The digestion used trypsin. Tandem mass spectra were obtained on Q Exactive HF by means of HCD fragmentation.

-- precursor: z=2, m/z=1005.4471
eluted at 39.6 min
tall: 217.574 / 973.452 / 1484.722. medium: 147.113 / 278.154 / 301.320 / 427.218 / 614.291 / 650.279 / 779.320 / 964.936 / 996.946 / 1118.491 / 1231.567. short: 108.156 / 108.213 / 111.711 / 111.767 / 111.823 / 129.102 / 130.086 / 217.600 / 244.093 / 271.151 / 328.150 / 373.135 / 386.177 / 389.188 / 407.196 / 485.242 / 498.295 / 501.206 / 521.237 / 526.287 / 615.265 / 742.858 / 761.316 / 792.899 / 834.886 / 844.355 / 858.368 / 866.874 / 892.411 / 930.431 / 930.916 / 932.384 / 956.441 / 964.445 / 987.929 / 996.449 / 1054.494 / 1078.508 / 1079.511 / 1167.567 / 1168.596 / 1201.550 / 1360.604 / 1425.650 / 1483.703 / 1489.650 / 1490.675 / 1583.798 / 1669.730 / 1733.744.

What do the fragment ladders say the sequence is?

Given a precursor m/z of 1005.4471 and a charge of 2+, the neutral mass equals 2008.880 Da.

The y series is read from the C-terminus and starts from water plus a proton (19.018):
y1 147.113: +128.095 = K
y2 278.154: +131.041 = M
y3 407.196: +129.042 = E
y4 521.237: +114.041 = N
y5 650.279: +129.042 = E
y6 779.320: +129.041 = E
y7 892.411: +113.091 = L/I
y 1078.508: +186.097 = a gap consistent with W, or S + V
Going from the last y ion to the whole peptide (MH+): 931.38 = a stretch of undetermined residues

For the b series, read from the N-terminus and start from a proton (1.007):
b2 271.151: +270.144 = a gap consistent with N + R
b3 386.177: +115.026 = D
b4 485.242: +99.065 = V
b5 614.291: +129.049 = E
b6 761.316: +147.025 = M(+15.99)
b8 932.384: +171.068 = a gap consistent with G + N
b10 1118.491: +186.107 = a gap consistent with S + V
b11 1231.567: +113.076 = L/I
b12 1360.604: +129.037 = E
b13 1489.650: +129.046 = E

Result: {270.144}DVEM[+15.9949]{171.068}{186.107}LEENEMK, incomplete where a mass is shown. L stands for leucine or isoleucine, which have the same mass.

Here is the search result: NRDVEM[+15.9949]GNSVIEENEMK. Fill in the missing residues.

NR accounts for the 270.144 gap (calc. 270.144).
GN accounts for the 171.068 gap (calc. 171.064).
SV accounts for the 186.107 gap (calc. 186.100).
Peptide mass: 2008.883 Da (calculated).

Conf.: secure, 99%
Peak identities:
ion	m/z
y8-H2O+	973.452
y2+	278.154
prec-NH3++	996.946
b10+	1118.491
b5+	614.291
y6+	779.320
b11+	1231.567
y1+	147.113
y5+	650.279
y1-H2O+	129.102
y4+	521.237
b11-CH4SO+	1167.567
b6+	761.316
b13+	1489.650
y3-H2O+	389.188
b15++	866.874
y7+	892.411
b12+	1360.604
b13-CH4SO+	1425.650
prec-H2O++	996.449
y1-NH3+	130.086
b3+	386.177
b10-CH4SO+	1054.494
b8+	932.384
y3+	407.196
b2+	271.151
y9+ M+1	1079.511
internal EN	244.093
y9+	1078.508
b4+	485.242
b15-NH3++	858.368
internal EEN	373.135
b9-H2O++	501.206